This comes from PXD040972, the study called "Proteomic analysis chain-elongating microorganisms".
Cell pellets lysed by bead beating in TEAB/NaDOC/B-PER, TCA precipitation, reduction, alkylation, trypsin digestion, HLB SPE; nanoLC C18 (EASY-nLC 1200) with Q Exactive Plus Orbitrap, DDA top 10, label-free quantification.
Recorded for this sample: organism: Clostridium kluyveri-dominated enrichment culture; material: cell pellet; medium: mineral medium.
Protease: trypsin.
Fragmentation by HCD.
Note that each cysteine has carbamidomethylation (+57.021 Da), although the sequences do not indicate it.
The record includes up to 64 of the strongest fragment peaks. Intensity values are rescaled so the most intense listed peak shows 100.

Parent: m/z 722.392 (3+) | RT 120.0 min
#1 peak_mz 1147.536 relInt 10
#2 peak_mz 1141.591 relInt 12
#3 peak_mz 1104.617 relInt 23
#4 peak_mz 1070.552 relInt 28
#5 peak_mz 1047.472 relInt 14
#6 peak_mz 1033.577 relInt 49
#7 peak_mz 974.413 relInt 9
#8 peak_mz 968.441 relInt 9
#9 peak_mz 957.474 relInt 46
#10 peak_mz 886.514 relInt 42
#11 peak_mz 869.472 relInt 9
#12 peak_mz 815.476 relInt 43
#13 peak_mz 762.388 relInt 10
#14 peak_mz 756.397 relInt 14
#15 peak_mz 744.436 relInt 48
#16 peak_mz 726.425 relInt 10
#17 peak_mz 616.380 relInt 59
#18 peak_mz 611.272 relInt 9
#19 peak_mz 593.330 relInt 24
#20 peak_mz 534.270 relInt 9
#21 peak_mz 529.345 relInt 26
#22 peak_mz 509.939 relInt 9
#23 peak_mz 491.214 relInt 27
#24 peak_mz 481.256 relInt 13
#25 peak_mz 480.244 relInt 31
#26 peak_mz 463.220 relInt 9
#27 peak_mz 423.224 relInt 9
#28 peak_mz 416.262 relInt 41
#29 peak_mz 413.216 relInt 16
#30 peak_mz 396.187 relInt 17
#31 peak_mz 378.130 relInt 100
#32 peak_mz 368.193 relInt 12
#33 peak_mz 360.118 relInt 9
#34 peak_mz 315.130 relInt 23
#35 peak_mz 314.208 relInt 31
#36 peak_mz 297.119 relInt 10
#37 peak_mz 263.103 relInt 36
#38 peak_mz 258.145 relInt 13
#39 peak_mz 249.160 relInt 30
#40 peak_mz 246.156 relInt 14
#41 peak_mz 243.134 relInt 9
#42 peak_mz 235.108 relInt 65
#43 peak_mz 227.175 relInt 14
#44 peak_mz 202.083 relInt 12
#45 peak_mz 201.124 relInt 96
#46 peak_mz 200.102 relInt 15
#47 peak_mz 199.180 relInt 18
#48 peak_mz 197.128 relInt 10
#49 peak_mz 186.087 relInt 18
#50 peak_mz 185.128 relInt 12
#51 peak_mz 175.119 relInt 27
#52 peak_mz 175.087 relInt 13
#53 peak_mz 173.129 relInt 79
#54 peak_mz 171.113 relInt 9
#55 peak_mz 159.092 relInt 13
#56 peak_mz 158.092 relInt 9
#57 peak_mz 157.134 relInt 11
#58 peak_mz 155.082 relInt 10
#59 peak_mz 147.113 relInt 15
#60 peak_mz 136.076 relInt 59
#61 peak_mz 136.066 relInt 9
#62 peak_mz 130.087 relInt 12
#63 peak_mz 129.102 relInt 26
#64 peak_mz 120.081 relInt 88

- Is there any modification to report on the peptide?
  No, there is none to report.

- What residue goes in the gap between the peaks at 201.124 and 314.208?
  It works out to 113.084, which fits leucine or isoleucine (L/I) (residue mass 113.084).

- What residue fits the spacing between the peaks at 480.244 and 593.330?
  Delta = 113.086; match: leucine or isoleucine (L/I) (residue mass 113.084).

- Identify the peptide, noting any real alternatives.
  TVIIGAGNIGQAISNYIGFEK
Probability correct: 99%

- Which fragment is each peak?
  * 147.113 = y1
* 423.224 = y3
* 480.244 = y4
* 593.330 = y5
* 756.397 = y6
* 957.474 = y8
* 1070.552 = y9
* 1141.591 = y10
* 201.124 = b2
* 314.208 = b3
* 129.102 = y1-H2O
* 130.087 = y1-NH3
* 258.145 = y2-H2O
* 463.220 = y4-NH3
* 173.129 = a2
* 186.087 = internal GAG
* 413.216 = internal NIGQ
* 120.081 = Imm-F
* 136.076 = Imm-Y

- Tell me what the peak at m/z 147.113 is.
  Peak m/z 147.113 -> y1: the last residue (K), charge 1+.

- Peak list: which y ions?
  y1, y3, y4, y5, y6, y8, y9 and y10.